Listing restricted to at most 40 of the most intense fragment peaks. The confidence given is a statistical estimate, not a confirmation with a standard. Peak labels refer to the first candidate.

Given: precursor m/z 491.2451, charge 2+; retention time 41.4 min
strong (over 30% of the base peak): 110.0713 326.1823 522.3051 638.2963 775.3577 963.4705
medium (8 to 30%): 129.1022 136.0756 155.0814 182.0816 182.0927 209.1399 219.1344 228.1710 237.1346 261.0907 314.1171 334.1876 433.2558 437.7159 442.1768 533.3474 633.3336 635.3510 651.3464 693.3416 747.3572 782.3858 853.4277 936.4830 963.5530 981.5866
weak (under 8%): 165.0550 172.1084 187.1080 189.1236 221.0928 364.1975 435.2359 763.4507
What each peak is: y(2) +VA (189.12), y(3) +H (326.18), y(5) +PV (522.31), y(6) +E (651.35), y(7) +M (782.39), y(8) +A (853.43), y(6)-18 (633.33), b(2)-18 (182.09), b(3)-17 (314.12), b(4)-18 (442.18), b(6)-18 (638.30), b(7)-18 (775.36), b(8)-18(2+) (437.72), a(2) (172.11), internal VH-28 (209.14), internal VH (237.13), internal ME (261.09), internal PVH (334.19), internal PVHV (433.26), H immonium (110.07)
Assignment: QAMEPVHVA (prob. 99%)
Formula: C42H68N12O13S
Calculated mass: 980.4750 Da
Mass error: +0.7 ppm
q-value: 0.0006
Protein's organism: Homo sapiens
Order not fixed by the main ion series: P5-V6, V8-A9

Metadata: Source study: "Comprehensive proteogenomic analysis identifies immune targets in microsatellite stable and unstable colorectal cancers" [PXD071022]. Organism(s): Homo sapiens. Enzyme: none (no digestion step). The mass spectrometer was Orbitrap Ascend.